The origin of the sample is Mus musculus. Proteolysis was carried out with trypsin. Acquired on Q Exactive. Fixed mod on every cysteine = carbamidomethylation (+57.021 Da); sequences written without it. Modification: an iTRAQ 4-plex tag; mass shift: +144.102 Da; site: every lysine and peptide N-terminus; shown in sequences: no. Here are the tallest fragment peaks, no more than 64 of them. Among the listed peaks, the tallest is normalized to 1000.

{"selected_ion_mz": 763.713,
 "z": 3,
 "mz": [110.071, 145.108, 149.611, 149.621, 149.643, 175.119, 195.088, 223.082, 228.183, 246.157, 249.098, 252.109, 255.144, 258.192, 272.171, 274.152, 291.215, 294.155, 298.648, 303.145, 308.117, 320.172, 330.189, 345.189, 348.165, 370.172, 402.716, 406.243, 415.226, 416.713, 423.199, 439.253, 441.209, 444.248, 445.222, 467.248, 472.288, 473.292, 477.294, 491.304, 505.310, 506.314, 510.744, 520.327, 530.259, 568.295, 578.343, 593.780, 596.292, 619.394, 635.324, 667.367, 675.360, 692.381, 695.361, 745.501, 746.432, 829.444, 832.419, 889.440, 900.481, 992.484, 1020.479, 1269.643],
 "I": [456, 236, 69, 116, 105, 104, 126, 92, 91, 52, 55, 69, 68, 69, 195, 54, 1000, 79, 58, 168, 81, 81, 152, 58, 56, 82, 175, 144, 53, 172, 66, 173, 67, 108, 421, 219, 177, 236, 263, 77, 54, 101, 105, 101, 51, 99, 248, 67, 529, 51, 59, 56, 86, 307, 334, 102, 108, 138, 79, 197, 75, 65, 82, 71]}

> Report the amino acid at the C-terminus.
K (lysine).

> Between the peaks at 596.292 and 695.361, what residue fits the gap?
The two peaks differ by 99.069; this matches valine (V), residue mass 99.068.

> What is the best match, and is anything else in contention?
GQHEVHGMPSANAHNTWK
Posterior probability: 99%

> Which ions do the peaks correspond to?
imm. H: 110.071
cleaved tag: 145.108
int(HG): 195.088
int(HN): 252.109
y1: 291.215
int(VHG): 294.155
b4++: 298.648
b2: 330.189
int(PSAN): 370.172
y5++: 415.226
b6++: 416.713
int(EVHG): 423.199
a3: 439.253
int(PSANA): 441.209
b7++: 445.222
b3: 467.248
y2: 477.294
b8++: 510.744
a4: 568.295
y3: 578.343
b10-H2O++: 593.780
b4: 596.292
y10++: 635.324
a5: 667.367
y4-NH3: 675.360
y4: 692.381
b5: 695.361
y5: 829.444
b6: 832.419
b7: 889.440
y6: 900.481
a8: 992.484
b8: 1020.479
y10: 1269.643

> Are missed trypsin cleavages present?
None were missed.

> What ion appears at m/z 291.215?
You are looking at y1 at m/z 291.215, which corresponds to the last residue (K), charge 1+.

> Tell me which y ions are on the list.
y1, y2, y3, y4, y5, y6 and y10.

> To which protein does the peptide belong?
Stromal cell-derived factor 2-like protein 1 (Sdf2l1, Q9ESP1), residues 184 to 201.